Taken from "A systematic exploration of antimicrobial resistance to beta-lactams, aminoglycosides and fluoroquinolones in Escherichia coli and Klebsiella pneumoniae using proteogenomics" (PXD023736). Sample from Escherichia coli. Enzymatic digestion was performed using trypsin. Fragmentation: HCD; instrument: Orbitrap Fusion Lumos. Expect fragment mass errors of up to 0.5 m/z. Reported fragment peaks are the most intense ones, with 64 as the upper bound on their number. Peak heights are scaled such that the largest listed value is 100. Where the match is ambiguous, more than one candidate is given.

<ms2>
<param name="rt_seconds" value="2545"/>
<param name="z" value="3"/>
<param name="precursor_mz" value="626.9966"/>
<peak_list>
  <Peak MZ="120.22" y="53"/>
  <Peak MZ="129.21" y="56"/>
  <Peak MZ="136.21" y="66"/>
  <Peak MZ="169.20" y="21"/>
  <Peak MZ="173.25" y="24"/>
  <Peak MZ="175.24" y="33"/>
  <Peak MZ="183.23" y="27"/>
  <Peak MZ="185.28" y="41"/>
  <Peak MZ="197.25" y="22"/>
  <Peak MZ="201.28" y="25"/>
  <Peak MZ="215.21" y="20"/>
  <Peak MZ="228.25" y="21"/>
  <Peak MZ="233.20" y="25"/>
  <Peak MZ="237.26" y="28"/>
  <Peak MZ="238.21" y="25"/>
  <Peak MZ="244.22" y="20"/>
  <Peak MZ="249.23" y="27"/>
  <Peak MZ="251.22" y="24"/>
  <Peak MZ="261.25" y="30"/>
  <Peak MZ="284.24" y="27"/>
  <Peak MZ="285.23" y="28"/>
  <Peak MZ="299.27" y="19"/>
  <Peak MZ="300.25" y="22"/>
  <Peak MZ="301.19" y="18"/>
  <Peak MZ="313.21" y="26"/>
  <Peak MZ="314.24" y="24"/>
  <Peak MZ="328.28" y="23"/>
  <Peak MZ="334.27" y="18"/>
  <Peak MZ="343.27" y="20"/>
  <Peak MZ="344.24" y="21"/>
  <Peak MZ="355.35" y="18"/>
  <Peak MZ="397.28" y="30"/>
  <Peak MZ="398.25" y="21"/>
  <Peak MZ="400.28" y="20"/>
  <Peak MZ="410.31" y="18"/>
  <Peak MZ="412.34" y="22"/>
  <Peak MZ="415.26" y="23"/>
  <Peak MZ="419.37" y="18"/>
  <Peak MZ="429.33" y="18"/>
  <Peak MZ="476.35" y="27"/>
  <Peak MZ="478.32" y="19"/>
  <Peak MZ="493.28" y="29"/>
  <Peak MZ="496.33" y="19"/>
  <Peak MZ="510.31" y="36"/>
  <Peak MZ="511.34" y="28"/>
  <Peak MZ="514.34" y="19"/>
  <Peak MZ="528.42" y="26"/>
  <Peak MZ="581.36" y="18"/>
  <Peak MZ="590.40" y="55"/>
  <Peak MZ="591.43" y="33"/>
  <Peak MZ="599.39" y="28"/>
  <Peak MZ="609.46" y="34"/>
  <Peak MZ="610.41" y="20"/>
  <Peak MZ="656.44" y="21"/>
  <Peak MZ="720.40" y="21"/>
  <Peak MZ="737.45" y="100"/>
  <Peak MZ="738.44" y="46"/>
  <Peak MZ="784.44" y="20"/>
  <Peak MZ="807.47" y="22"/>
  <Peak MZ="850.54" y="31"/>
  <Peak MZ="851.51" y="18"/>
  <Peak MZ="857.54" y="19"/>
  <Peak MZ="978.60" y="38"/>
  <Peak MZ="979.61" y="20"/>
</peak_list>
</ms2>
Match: EMIKDGQVGAIFNTVTR
Certainty: 99%
Modifications: none; Calculated mass: 1877.9669 Da; Error: +0.6 ppm; Backbone bonds with an ion: 7 of 16; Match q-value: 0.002; Protein match: Periplasmic beta-glucosidase (bglX, P33363); Protein's organism: Escherichia coli; Residues whose order the peaks leave open: E1-M2, I3-V8, G9-A10, T14-T16
Matched peaks:
* 120.22 = immonium F
* 175.24 = y1
* 233.20 = a2
* 261.25 = b2
* 476.35 = y4
* 590.40 = y5
* 599.39 = b5-H2O
* 720.40 = y6-NH3
* 737.45 = y6
* 738.44 = y6 isotope
* 784.44 = b7-H2O
* 850.54 = y7
* 851.51 = y7 isotope
* 978.60 = y9
* 979.61 = y9 isotope